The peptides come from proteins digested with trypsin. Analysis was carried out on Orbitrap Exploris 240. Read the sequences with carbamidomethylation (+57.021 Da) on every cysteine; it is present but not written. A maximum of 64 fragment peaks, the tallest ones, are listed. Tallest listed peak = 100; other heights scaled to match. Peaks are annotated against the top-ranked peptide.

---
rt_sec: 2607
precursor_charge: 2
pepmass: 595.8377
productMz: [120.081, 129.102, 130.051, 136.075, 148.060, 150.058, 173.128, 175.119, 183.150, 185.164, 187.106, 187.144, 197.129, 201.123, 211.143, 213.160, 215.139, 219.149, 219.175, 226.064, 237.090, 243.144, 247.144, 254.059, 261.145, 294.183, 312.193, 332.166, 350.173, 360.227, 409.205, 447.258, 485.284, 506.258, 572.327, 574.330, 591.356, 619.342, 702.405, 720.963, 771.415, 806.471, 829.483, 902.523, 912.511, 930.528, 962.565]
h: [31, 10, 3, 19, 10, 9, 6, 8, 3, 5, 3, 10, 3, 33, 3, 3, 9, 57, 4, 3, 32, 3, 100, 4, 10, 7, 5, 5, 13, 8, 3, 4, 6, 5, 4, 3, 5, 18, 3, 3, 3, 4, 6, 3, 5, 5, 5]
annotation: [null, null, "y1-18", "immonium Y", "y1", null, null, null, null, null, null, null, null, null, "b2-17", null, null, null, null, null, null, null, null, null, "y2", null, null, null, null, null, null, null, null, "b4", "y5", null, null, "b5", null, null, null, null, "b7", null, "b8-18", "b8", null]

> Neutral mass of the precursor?
The calculation (m/z − 1.00728) × 2 returns 1189.661 Da.

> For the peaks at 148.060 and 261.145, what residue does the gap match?
Gap 113.085: leucine or isoleucine (L/I), residue mass 113.084.

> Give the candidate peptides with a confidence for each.
KVYDIPLTLE, very high

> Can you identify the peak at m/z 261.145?
At m/z 261.145: y2, corresponding to the last 2 residues (LE), charge 1+.

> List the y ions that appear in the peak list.
y1, y2 and y5.

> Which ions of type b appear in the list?
b4, b5, b7 and b8.

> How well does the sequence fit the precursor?
Since the calculated m/z is 595.8370, the error works out to +1.2 ppm.